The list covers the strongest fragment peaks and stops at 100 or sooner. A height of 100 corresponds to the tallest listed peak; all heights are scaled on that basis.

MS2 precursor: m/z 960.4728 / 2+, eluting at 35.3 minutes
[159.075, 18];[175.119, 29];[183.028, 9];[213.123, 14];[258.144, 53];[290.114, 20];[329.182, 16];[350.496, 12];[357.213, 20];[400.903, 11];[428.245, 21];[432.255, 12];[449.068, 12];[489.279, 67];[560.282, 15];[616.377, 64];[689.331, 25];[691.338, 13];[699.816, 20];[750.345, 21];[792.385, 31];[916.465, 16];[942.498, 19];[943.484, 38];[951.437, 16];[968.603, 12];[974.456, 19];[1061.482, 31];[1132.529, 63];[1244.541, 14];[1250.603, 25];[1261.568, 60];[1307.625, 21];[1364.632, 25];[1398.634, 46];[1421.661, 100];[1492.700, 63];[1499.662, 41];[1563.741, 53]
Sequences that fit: {"SAVVAAGGGSSGQVTSN[+0.9840]GSIGR": 0.98}
Mods: deamidation on N17 | Chemical formula: C76H130N26O32 | Calculated mass: 1918.9344 Da | Precursor error: -1.8 ppm | Intensity explained: 49% | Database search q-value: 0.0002 | Protein match: Putative lipid scramblase CLPTM1 (CLPTM1, O96005) | Residues: 12-33 | Species: Homo sapiens | Order taken from the database: S1-A2, S10-V14, S16-N17, S19-G21
Matched peaks: b2 (159.075); y1 (175.119); b3 (258.144); internal-QVT (329.182); b4 (357.213); b5 (428.245); y4 (432.255); y5 (489.279); y7 (691.338); y8 (792.385); y13 (1250.603); y14 (1307.625); y15 (1364.632); y16 (1421.661); y17 (1492.700); y18 (1563.741)

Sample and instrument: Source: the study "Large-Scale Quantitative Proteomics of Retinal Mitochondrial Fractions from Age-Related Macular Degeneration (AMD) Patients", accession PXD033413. In terms of species, the sample is from Homo sapiens. Conditions of this sample: material: retinal pigment epithelium, organelle-enriched fraction; clinical group: no AMD (Minnesota Grading System stage 1). Proteins were digested with trypsin. For these measurements the instrument was Orbitrap Fusion Lumos.